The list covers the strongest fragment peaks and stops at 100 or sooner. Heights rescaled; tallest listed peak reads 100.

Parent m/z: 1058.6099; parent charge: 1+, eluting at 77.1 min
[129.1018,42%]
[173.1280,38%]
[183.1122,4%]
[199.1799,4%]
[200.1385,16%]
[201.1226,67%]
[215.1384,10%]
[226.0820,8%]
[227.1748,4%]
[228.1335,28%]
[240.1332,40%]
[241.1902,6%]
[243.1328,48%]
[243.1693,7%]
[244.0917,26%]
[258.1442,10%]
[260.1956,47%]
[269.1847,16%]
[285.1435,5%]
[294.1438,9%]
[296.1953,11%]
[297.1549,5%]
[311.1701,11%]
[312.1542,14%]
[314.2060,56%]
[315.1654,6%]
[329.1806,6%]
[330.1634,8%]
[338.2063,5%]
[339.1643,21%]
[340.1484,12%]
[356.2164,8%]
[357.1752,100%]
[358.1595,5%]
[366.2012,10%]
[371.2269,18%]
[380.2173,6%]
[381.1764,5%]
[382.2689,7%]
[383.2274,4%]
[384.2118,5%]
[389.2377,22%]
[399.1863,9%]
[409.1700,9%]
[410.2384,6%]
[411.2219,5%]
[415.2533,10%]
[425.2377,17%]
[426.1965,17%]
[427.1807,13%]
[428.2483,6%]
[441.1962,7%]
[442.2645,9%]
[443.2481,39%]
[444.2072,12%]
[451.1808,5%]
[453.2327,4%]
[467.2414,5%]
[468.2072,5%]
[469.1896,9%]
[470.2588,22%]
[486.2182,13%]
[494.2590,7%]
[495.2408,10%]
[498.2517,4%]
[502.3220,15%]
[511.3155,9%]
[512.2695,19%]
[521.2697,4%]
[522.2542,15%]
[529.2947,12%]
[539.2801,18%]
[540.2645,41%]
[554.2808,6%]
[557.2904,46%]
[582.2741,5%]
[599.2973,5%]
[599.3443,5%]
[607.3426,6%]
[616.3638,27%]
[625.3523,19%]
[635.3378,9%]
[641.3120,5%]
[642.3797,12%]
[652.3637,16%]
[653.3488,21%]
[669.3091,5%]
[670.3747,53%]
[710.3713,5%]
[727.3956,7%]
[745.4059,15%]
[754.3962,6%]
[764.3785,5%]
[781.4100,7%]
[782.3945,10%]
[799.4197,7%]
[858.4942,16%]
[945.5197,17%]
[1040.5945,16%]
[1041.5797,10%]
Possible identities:
1. SLLENLEKI	50%
2. LSLENLEKI	40%
The fragments do not clearly separate these candidates.
Fragment ions, assuming the first: 173.1280 (a2); 199.1799 (int. LL-CO); 200.1385 (int. NL-CO); 201.1226 (b2); 215.1384 (int. LE-CO); 226.0820 (int. EN-H2O); 227.1748 (int. LL); 228.1335 (int. NL); 240.1332 (int. EK-H2O); 243.1328 (int. LE); 244.0917 (int. EN); 258.1442 (int. EK); 260.1956 (y2); 314.2060 (b3); 338.2063 (int. LLE-H2O); 339.1643 (int. LEN-H2O); 356.2164 (int. LLE); 357.1752 (int. LEN); 371.2269 (y3-H2O); 389.2377 (y3); 415.2533 (a4); 425.2377 (b4-H2O); 443.2481 (b4); 470.2588 (int. LLEN); 486.2182 (int. ENLE); 502.3220 (y4); 529.2947 (a5); 539.2801 (b5-H2O); 540.2645 (b5-NH3); 557.2904 (b5); 616.3638 (y5); 642.3797 (a6); 652.3637 (b6-H2O); 653.3488 (b6-NH3); 670.3747 (b6); 727.3956 (y6-H2O); 745.4059 (y6); 781.4100 (b7-H2O); 782.3945 (b7-NH3); 799.4197 (b7); 858.4942 (y7); 1040.5945 (parent-H2O); 1041.5797 (parent-NH3)

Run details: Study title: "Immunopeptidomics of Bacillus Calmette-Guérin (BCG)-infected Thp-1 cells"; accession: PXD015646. Proteolytic digestion was not part of the sample preparation. MS used: Orbitrap Fusion Lumos.